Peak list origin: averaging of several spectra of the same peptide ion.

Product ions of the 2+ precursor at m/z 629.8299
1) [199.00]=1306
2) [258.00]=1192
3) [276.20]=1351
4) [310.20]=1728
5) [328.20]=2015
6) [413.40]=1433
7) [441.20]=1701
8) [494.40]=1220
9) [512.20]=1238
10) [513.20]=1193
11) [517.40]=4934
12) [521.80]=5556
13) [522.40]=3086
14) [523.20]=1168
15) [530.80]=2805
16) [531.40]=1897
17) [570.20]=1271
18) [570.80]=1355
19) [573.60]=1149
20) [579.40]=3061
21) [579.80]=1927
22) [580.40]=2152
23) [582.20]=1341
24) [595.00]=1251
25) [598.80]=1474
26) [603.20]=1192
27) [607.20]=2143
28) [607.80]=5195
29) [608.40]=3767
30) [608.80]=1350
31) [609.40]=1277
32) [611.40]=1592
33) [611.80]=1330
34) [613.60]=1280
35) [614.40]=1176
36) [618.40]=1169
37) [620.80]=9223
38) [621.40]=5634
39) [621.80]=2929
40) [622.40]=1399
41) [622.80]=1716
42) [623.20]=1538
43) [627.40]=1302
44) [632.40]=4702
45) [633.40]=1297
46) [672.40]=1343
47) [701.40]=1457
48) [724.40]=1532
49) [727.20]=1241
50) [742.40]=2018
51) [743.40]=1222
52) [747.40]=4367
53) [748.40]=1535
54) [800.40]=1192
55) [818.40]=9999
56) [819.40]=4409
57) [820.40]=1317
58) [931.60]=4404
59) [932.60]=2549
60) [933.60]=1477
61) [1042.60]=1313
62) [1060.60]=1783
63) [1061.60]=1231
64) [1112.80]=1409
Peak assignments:
y2: 276.20
b3-H2O: 310.20
b3: 328.20
b4: 441.20
b5-H2O: 494.40
b5: 512.20
y4: 517.40
y9(2+): 530.80
y10(2+): 579.40
prec-H2O(2+): 620.80
b6: 627.40
y5: 632.40
y5 iso1: 633.40
b7-H2O: 724.40
b7: 742.40
b7 iso1: 743.40
y6: 747.40
y6 iso1: 748.40
y7: 818.40
y7 iso1: 819.40
y8: 931.60
y8 iso1: 932.60
y9-H2O: 1042.60
y9: 1060.60
y9 iso1: 1061.60
Top hit: TPEIADDLKEK [0.99]
Modified residues: none
Elemental formula: C54H91N13O21
Calculated monoisotopic mass: 1257.6452 Da
Share of listed intensity explained: 50%
Bonds covered: 8 of 10
Residues the ladder does not order: L8-K9, E10-K11

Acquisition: This sample is of Danio rerio origin. Tandem mass spectra were obtained by CID. Fragment tolerance: 0.5 m/z.